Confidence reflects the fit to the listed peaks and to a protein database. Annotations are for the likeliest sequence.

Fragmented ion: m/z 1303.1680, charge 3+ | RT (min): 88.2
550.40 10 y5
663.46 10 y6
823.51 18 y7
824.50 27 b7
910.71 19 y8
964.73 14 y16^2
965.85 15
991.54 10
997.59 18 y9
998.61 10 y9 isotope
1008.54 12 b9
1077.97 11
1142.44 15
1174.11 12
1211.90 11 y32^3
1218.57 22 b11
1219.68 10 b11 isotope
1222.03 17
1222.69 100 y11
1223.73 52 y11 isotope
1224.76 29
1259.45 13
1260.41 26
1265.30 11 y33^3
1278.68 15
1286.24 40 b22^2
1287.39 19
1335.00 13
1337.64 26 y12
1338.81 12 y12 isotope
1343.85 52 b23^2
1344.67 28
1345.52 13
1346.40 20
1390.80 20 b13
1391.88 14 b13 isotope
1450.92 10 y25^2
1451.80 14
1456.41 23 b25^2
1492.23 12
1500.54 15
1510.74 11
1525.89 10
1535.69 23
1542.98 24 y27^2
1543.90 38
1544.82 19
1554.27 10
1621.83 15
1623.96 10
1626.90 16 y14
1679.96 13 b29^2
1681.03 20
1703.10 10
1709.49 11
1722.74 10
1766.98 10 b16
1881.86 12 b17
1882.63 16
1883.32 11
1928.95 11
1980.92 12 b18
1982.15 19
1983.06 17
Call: DC(+57.02)DGGYRPSPLGDSC(+57.02)EDVD(+57.02)EC(+57.02)EDPQSSC(+57.02)LGGEC(+57.02)K (15%); DC(+57.02)DGGYRPSPLGDSC(+57.02)EDVDE(+57.02)C(+57.02)EDPQSSC(+57.02)LGGEC(+57.02)K (10%); DC(+57.02)DGGYRPSPLGDSC(+57.02)EDVDEC(+57.02)E(+57.02)DPQSSC(+57.02)LGGEC(+57.02)K (5%); something else (70%)

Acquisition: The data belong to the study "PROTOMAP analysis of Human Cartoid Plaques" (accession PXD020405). The sample derives from Homo sapiens. Sample details: material: carotid atherosclerotic plaque tissue; clinical group: carotid atherosclerosis; method: SDS-PAGE in-gel tryptic digest, label-free LC-MS/MS; fraction: gel band 1. Protease: trypsin. Fragmentation | CID. Expect fragment mass errors of up to 0.5 m/z.